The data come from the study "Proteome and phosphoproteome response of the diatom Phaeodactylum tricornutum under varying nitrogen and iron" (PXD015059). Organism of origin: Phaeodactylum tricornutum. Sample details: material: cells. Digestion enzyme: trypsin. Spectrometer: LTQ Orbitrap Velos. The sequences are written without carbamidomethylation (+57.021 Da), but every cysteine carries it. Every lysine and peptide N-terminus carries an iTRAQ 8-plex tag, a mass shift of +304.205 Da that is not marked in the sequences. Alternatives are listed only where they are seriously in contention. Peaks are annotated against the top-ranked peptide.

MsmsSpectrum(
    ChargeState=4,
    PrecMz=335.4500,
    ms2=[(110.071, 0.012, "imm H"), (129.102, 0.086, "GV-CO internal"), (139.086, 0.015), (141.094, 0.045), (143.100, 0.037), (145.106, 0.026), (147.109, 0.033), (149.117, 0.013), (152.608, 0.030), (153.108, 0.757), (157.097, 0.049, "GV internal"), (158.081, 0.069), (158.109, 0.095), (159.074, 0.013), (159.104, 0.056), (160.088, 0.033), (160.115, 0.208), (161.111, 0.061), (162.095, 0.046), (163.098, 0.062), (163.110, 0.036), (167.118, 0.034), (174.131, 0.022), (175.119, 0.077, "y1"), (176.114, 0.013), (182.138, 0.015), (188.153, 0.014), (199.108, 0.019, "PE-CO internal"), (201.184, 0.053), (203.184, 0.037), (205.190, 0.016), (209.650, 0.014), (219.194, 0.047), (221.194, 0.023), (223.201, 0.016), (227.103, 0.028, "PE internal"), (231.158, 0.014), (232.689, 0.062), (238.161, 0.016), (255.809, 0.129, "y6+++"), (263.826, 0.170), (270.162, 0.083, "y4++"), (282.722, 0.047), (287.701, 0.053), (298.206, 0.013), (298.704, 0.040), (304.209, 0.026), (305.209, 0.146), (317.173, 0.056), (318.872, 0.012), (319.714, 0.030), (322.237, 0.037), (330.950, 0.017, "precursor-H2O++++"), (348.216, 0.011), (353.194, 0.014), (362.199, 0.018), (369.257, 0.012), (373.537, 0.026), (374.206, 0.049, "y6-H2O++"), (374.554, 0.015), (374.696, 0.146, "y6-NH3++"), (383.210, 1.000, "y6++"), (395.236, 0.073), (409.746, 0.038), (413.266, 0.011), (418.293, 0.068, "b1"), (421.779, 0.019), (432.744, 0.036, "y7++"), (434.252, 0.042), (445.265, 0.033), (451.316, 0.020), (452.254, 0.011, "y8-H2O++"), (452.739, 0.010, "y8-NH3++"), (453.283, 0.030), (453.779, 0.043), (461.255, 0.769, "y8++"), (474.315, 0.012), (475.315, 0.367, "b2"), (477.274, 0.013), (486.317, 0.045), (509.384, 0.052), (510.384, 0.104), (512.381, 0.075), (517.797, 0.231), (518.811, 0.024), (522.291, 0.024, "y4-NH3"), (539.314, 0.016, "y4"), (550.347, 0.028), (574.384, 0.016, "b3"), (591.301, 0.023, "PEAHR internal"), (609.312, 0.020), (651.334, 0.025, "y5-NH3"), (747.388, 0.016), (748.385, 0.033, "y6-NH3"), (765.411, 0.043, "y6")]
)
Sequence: LGVPEAHRR (95%)
Modified residues: only the fixed ones; Elemental formula: C51[13C]7H99N20[15N]O15; Calculated monoisotopic mass: 1337.7835 Da; Mass error: -9.4 ppm; Matched intensity: 46%; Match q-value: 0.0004; Protein: glutamine--tRNA ligase (PTTT1_LOCUS11366, A0A8J9X1D8); Location: 76-84; Neutral mass: 1337.771 Da; Residues the ladder does not order: P4-E5, A6-R8